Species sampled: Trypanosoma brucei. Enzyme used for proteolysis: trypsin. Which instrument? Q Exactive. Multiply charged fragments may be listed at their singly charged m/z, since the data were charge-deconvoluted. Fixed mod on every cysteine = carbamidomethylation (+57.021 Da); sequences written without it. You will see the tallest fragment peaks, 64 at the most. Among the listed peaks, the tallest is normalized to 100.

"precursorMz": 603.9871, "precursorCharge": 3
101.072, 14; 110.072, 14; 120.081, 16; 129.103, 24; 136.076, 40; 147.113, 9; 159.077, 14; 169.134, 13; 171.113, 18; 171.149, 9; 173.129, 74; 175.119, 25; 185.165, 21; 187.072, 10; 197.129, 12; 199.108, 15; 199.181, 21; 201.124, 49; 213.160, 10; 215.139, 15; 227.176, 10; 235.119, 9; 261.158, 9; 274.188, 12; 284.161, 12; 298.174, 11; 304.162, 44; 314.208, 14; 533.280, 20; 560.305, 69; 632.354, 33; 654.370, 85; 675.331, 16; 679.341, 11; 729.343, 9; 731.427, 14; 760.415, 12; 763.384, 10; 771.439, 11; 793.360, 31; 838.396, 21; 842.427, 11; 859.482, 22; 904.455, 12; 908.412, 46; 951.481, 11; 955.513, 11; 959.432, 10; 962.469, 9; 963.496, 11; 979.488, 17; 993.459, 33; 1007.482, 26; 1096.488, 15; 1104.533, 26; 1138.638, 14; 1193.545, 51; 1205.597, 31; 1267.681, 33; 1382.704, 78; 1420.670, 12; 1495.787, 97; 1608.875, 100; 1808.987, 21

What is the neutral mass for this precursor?
Taking the proton mass 1.00728 off the m/z and then multiplying by 3 gives 1808.939 Da.

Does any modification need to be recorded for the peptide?
No modification to report.

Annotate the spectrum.
147.113 y1 +K
261.158 y2 +N
560.305 y5 +PTT
675.331 y6 +D
838.396 y7 +Y
951.481 y8 +L
197.129 b2 +VP
632.354 b6
731.427 b7 +V
859.482 b8 +Q
129.103 y1-H2O
169.134 a2
101.072 imm(Q)
110.072 imm(H)
136.076 imm(Y)

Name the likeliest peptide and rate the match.
VPHNALVQLYDPTTNK
Posterior probability: 99%

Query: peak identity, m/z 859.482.
m/z: 859.482 | Ion: b8 | Description: the first 8 residues (VPHNALVQ), charge 1+

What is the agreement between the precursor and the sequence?
m/z calculated: 603.9880. Resulting error: -1.4 ppm.